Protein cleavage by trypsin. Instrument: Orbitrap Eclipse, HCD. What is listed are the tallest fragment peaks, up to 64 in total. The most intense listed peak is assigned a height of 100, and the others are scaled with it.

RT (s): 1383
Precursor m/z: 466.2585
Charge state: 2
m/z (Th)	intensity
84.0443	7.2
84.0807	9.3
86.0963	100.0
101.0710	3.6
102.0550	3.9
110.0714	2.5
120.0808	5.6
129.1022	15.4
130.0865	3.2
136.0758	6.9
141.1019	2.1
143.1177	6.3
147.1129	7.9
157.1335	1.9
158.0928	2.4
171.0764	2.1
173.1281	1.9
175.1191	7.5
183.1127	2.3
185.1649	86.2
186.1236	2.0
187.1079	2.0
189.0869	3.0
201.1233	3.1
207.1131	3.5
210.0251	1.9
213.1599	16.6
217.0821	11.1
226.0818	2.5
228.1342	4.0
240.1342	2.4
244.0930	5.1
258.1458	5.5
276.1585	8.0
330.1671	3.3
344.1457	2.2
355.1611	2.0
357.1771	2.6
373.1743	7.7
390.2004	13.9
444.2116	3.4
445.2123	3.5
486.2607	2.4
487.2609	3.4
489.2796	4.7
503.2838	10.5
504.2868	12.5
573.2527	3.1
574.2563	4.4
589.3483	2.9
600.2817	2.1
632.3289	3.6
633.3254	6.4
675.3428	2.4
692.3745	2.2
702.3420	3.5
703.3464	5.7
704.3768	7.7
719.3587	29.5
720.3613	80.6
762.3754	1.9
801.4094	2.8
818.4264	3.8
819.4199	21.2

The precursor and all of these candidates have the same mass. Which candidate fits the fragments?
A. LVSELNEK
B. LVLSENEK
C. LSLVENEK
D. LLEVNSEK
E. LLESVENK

Answer: A
The b and y ions that match come to 8 for A, 6 for B, 5 for C, 3 for D and 3 for E.

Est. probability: 0.99
Interpreted peaks: 86.10 [imm. L/I] | 185.16 [a2] | 719.36 [y6] | 213.16 [b2] | 129.10 [y1-H2O] | 390.20 [y3] | 217.08 [internal-SE] | 503.28 [y4] | 84.08 [imm. K-NH3] | 276.16 [y2] | 147.11 [y1] | 373.17 [y3-NH3] | 84.04 [imm. E-H2O] | 258.15 [y2-H2O] | 244.09 [internal-NE] | 228.13 [internal-LN] | 102.06 [imm. E] | 818.43 [y7] | 632.33 [y5] | 444.21 [internal-SELN] | 330.17 [internal-SEL] | 130.09 [y1-NH3] | 189.09 [internal-SE-CO] | 801.41 [y7-NH3] | 357.18 [internal-ELN] | 226.08 [internal-NE-H2O] | 486.26 [y4-NH3] | 187.11 [internal-VS]